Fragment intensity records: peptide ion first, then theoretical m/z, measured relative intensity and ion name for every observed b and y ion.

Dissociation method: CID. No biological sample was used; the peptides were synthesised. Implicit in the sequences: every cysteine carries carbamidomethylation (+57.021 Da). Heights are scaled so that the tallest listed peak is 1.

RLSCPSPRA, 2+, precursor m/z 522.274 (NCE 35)
246.156;0.01 "y(2)"
259.131;0.01 "b(4)^2"
264.150;0.01 "y(5)^2"
270.192;0.02 "b(2)"
343.209;0.05 "y(3)"
344.166;0.02 "y(6)^2"
351.174;0.02 "b(6)^2"
357.224;0.03 "b(3)"
399.700;0.01 "b(7)^2"
430.241;0.01 "y(4)"
444.224;0.02 "y(8)^2"
477.751;1.00 "b(8)^2"
517.255;0.03 "b(4)"
527.294;0.09 "y(5)"
614.308;0.02 "b(5)"
687.324;0.04 "y(6)"
701.340;0.53 "b(6)"
774.356;0.15 "y(7)"
798.393;0.04 "b(7)"
887.440;0.16 "y(8)"
954.494;0.01 "b(8)"

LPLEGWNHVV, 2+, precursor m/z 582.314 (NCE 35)
211.144;0.09 "b(2)"
217.155;0.05 "y(2)"
324.228;0.06 "b(3)"
354.214;0.06 "y(3)"
356.182;0.09 "y(6)^2"
420.704;0.02 "y(7)^2"
453.271;0.22 "b(4)"
468.257;0.14 "y(4)"
474.240;0.62 "b(8)^2"
477.246;0.06 "y(8)^2"
510.292;0.11 "b(5)"
523.775;0.69 "b(9)^2"
525.772;1.00 "y(9)^2"
654.336;0.05 "y(5)"
696.372;0.03 "b(6)"
711.357;0.31 "y(6)"
810.414;0.03 "b(7)"
840.400;0.19 "y(7)"
947.473;0.15 "b(8)"
953.484;0.21 "y(8)"
1046.542;0.02 "b(9)"
1050.537;0.03 "y(9)"

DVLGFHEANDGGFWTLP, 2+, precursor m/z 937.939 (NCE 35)
328.187;0.01 "b(3)"
330.202;0.02 "y(3)"
385.208;0.01 "b(4)"
435.211;0.01 "b(8)^2"
492.233;0.01 "b(9)^2"
516.282;0.06 "y(4)"
532.277;0.01 "b(5)"
606.768;0.01 "b(12)^2"
663.350;0.03 "y(5)"
669.336;0.02 "b(6)"
672.304;0.01 "y(12)^2"
680.302;0.04 "b(13)^2"
720.372;0.01 "y(6)"
745.839;0.01 "y(13)^2"
777.393;0.05 "y(7)"
798.378;0.10 "b(7)"
823.865;1.00 "b(15)^2"
830.891;0.17 "y(15)^2"
869.415;0.07 "b(8)"
892.420;0.04 "y(8)"
983.458;0.08 "b(9)"
1006.463;0.02 "y(9)"
1077.500;0.01 "y(10)"
1098.485;0.11 "b(10)"
1155.506;0.03 "b(11)"
1206.543;0.01 "y(11)"
1212.528;0.05 "b(12)"
1343.601;0.02 "y(12)"
1359.596;0.22 "b(13)"
1490.670;0.01 "y(13)"
1545.676;0.18 "b(14)"
1547.691;0.02 "y(14)"
1646.723;0.18 "b(15)"
1759.807;0.04 "b(16)"
1759.844;0.04 "y(16)"

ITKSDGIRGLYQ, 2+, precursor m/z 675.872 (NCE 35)
215.139;0.03 "b(2)"
310.140;0.18 "y(2)"
343.234;0.05 "b(3)"
358.203;0.01 "b(7)^2"
375.219;0.01 "y(6)^2"
423.224;0.01 "y(3)"
430.266;0.08 "b(4)"
436.253;0.01 "b(8)^2"
461.243;0.01 "y(8)^2"
464.764;0.02 "b(9)^2"
480.245;0.03 "y(4)"
504.759;0.02 "y(9)^2"
521.306;0.08 "b(10)^2"
545.293;0.29 "b(5)"
568.807;0.86 "y(10)^2"
602.838;0.45 "b(11)^2"
619.330;0.67 "y(11)^2"
636.346;0.27 "y(5)"
715.398;0.06 "b(7)"
749.430;0.07 "y(6)"
806.452;0.64 "y(7)"
871.500;0.14 "b(8)"
921.479;0.33 "y(8)"
928.521;0.04 "b(9)"
1008.511;1.00 "y(9)"
1041.605;0.33 "b(10)"
1136.606;0.18 "y(10)"
1204.668;0.28 "b(11)"
1237.654;0.02 "y(11)"

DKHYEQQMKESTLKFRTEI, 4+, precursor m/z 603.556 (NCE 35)
182.089;0.01 "b(4)^3"
191.098;0.01 "b(3)^2"
244.129;0.24 "b(2)"
261.145;0.01 "y(2)"
265.157;0.03 "y(6)^3"
272.629;0.02 "b(4)^2"
310.475;0.02 "b(7)^3"
333.184;0.02 "y(5)^2"
336.534;0.01 "y(8)^3"
337.151;0.02 "b(5)^2"
354.155;0.01 "b(8)^3"
362.192;0.02 "y(3)"
365.545;0.02 "y(9)^3"
381.188;0.05 "b(3)"
397.232;0.13 "y(6)^2"
401.180;0.04 "b(6)^2"
408.559;0.02 "y(10)^3"
451.258;0.03 "y(11)^3"
465.209;0.07 "b(7)^2"
494.938;0.06 "y(12)^3"
502.561;0.05 "b(12)^3"
504.298;0.05 "y(8)^2"
518.293;0.15 "y(4)"
530.729;0.15 "b(8)^2"
537.624;0.23 "y(13)^3"
540.256;0.11 "b(13)^3"
547.814;0.57 "y(9)^2"
580.310;0.32 "y(14)^3"
582.954;0.11 "b(14)^3"
594.777;0.20 "b(9)^2"
612.335;0.13 "y(10)^2"
631.977;0.04 "b(15)^3"
659.298;0.18 "b(10)^2"
665.362;1.00 "y(5)"
673.294;0.21 "b(5)"
676.383;0.23 "y(11)^2"
684.011;0.08 "b(16)^3"
702.814;0.07 "b(11)^2"
717.693;0.31 "b(17)^3"
723.365;0.13 "y(17)^3"
741.903;0.41 "y(12)^2"
753.338;0.20 "b(12)^2"
760.707;0.27 "b(18)^3"
766.063;0.06 "y(18)^3"
793.457;0.42 "y(6)"
801.353;0.17 "b(6)"
805.932;0.09 "y(13)^2"
809.880;0.29 "b(13)^2"
869.961;0.07 "y(14)^2"
873.928;0.04 "b(14)^2"
906.541;0.08 "y(7)"
929.411;0.06 "b(7)"
934.483;0.29 "y(15)^2"
947.462;0.03 "b(15)^2"
1007.588;0.05 "y(8)"
1016.014;0.22 "y(16)^2"
1025.512;0.01 "b(16)^2"
1060.452;0.06 "b(8)"
1084.544;0.01 "y(17)^2"
1094.620;0.04 "y(9)"
1148.591;0.01 "y(18)^2"
1188.547;0.01 "b(9)"
1223.663;0.02 "y(10)"
1317.589;0.01 "b(10)"
1351.758;0.01 "y(11)"
1404.621;0.01 "b(11)"
1482.798;0.01 "y(12)"
1505.669;0.01 "b(12)"

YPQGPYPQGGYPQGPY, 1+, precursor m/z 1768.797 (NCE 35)
543.256;0.05 "b(5)"
561.267;0.17 "y(5)"
706.320;0.06 "b(6)"
724.330;0.04 "y(6)"
781.352;0.01 "y(7)"
803.372;0.04 "b(7)"
838.373;0.04 "y(8)"
931.431;0.22 "b(8)"
966.432;0.03 "y(9)"
988.452;0.08 "b(9)"
1045.474;0.25 "b(10)"
1063.484;0.81 "y(10)"
1208.537;1.00 "b(11)"
1226.548;0.03 "y(11)"
1305.590;0.03 "b(12)"
1323.600;0.19 "y(12)"
1380.622;0.55 "y(13)"
1433.648;0.32 "b(13)"
1490.670;0.40 "b(14)"
1508.680;0.16 "y(14)"
1587.723;0.05 "b(15)"
1605.733;0.19 "y(15)"

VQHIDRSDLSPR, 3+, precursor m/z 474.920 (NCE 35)
175.119;0.01 "y(1)"
180.106;0.01 "y(3)^2"
183.100;0.01 "b(3)^2"
228.134;0.08 "b(2)"
236.648;0.01 "y(4)^2"
239.642;0.01 "b(4)^2"
272.172;0.01 "y(2)"
294.161;0.01 "y(5)^2"
297.156;0.01 "b(5)^2"
359.204;0.02 "y(3)"
365.193;0.05 "b(3)"
375.206;0.01 "b(6)^2"
415.728;0.06 "y(7)^2"
418.722;0.01 "b(7)^2"
472.288;0.01 "y(4)"
529.783;0.13 "y(9)^2"
532.778;0.01 "b(9)^2"
576.294;0.01 "b(10)^2"
587.315;0.01 "y(5)"
593.304;0.01 "b(5)"
598.313;1.00 "y(10)^2"
624.820;0.01 "b(11)^2"
662.342;0.03 "y(11)^2"
674.347;0.02 "y(6)"
749.405;0.01 "b(6)"
830.448;0.01 "y(7)"
836.437;0.01 "b(7)"
945.475;0.01 "y(8)"
951.464;0.01 "b(8)"
1064.548;0.01 "b(9)"

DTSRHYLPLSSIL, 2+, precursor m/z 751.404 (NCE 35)
217.082;0.01 "b(2)"
245.186;0.01 "y(2)"
304.114;0.01 "b(3)"
332.218;0.01 "y(3)"
419.250;0.02 "y(4)"
437.214;0.03 "b(7)^2"
460.215;0.02 "b(4)"
485.741;0.04 "b(8)^2"
532.334;0.01 "y(5)"
542.283;0.11 "b(9)^2"
585.799;0.19 "b(10)^2"
597.274;0.04 "b(5)"
629.315;0.81 "b(11)^2"
629.387;0.81 "y(6)"
643.367;0.02 "y(11)^2"
685.857;0.32 "b(12)^2"
693.891;0.09 "y(12)^2"
742.471;0.23 "y(7)"
760.337;0.09 "b(6)"
873.421;1.00 "b(7)"
905.534;0.02 "y(8)"
970.474;0.02 "b(8)"
1042.593;0.02 "y(9)"
1083.558;0.11 "b(9)"
1170.590;0.02 "b(10)"
1198.694;0.01 "y(10)"
1257.622;0.02 "b(11)"
1285.726;0.01 "y(11)"
1370.706;0.01 "b(12)"

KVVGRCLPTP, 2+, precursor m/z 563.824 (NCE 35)
217.118;0.01 "y(2)"
228.171;0.02 "b(2)"
314.171;0.05 "y(3)"
327.239;0.02 "b(3)"
372.197;0.01 "y(6)^2"
384.261;0.03 "b(4)"
407.242;0.04 "b(7)^2"
427.255;0.02 "y(4)"
450.242;0.03 "y(8)^2"
455.768;0.09 "b(8)^2"
506.292;1.00 "b(9)^2"
540.362;0.07 "b(5)"
587.286;0.02 "y(5)"
700.392;0.04 "b(6)"
743.387;0.02 "y(6)"
800.408;0.08 "y(7)"
813.476;0.22 "b(7)"
899.477;0.22 "y(8)"
910.529;0.02 "b(8)"
998.545;0.13 "y(9)"
1011.577;0.10 "b(9)"